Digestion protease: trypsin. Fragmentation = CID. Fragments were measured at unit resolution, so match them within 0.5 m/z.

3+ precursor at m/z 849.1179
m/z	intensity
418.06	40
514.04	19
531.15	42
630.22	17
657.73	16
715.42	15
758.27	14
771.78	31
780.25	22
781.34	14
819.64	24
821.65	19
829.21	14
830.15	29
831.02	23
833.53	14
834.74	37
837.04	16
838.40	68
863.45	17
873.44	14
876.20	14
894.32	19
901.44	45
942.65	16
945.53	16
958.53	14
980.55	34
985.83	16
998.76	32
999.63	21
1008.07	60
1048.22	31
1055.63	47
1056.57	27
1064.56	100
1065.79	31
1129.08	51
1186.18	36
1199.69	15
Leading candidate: ELFLKEEISLLEDLN(deam)QVIENR 80%; else ELFLKEEISLLEDLNQ(deam)VIENR 10%
Positional isomers that this scan does not fully resolve.
Measured neutral mass: 2544.332 Da
Peak annotations for the leading candidate: b18^2+ at 1064.56, b17^2+ at 1008.07, b19^2+ at 1129.08, b18-H2O^2+ at 1055.63, y4 at 531.15, y3 at 418.06, b20^2+ at 1186.18, b13^2+ at 780.25, b15^2+ at 894.32, y5 at 630.22, b14^2+ at 837.04, y20-H2O^2+ at 1199.69, y7 at 873.44, y14^2+ at 829.21, y6 at 758.27